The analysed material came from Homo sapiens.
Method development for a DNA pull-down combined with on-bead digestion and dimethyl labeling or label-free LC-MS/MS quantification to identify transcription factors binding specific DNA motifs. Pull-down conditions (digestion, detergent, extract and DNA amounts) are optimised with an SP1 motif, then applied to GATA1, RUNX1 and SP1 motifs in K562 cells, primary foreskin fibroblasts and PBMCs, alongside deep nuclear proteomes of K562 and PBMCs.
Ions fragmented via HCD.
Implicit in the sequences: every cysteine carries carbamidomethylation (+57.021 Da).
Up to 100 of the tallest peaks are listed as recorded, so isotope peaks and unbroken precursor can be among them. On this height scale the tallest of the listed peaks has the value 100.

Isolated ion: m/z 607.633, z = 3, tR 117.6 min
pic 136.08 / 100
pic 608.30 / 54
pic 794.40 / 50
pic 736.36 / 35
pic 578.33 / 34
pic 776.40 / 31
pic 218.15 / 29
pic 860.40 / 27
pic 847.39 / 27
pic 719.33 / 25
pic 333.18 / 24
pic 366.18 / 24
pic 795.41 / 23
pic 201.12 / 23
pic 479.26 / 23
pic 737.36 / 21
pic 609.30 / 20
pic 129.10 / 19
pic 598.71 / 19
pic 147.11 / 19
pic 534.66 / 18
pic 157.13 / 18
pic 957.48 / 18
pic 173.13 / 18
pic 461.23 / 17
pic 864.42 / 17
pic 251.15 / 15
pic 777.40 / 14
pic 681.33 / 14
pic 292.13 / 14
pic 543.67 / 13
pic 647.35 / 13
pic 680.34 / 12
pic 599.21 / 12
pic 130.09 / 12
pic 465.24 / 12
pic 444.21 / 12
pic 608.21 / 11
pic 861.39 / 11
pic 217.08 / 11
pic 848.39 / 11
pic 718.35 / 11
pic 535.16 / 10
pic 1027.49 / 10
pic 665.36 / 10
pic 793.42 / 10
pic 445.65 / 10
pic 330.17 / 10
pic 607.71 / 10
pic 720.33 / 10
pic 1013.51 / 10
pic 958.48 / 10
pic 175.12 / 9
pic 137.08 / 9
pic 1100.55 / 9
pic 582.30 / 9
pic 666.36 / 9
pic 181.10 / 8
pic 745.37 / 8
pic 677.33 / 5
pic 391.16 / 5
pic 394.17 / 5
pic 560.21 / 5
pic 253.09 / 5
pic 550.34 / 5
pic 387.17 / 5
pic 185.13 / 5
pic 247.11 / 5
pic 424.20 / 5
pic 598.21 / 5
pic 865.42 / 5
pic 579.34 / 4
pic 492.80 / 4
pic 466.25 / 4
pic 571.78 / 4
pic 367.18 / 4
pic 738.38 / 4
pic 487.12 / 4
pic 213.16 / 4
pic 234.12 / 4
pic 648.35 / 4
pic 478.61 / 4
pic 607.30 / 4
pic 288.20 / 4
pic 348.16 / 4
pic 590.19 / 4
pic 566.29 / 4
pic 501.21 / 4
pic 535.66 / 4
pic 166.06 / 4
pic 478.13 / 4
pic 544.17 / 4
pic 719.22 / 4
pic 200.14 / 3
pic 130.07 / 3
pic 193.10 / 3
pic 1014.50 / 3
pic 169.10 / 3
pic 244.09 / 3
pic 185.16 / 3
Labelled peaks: 129.10 y1-H2O+, 130.09 y1-NH3+, 136.08 immonium Y, 137.08 immonium Y isotope, 147.11 y1+, 185.16 int. LV-CO, 200.14 y2-H2O+, 201.12 y2-NH3+, 213.16 int. LV, 217.08 int. SE, 218.15 y2+, 244.09 int. QD, 251.15 b2+, 253.09 int. HD, 292.13 int. YQ, 333.18 y3+, 348.16 b3-H2O+, 366.18 b3+, 367.18 b3+ isotope, 391.16 int. FQD, 424.20 y7-NH3++, 444.21 y4-NH3+, 461.23 y4+, 479.26 b4+, 550.34 a5+, 578.33 b5+, 579.34 b5+ isotope, 647.35 b6-H2O+, 648.35 b6-H2O+ isotope, 665.36 b6+, 666.36 b6+ isotope, 718.35 y6-H2O+, 719.33 y6-NH3+, 720.33 y6-NH3+ isotope, 736.36 y6+, 737.36 y6+ isotope, 776.40 b7-H2O+, 777.40 b7-H2O+ isotope, 794.40 b7+, 795.41 b7+ isotope, 847.39 y7-NH3+, 848.39 y7-NH3+ isotope, 864.42 y7+, 865.42 y7+ isotope, 957.48 b8+, 958.48 b8+ isotope, 1027.49 y8+
Likeliest peptide: IHDLVSEYQQFQDAK, 0.99
Chemical formula: C81H121N21O27
Theoretical neutral mass: 1819.8741 Da
Explained intensity: 62%
Order not fixed by the main ion series: I1-H2, Q10-F11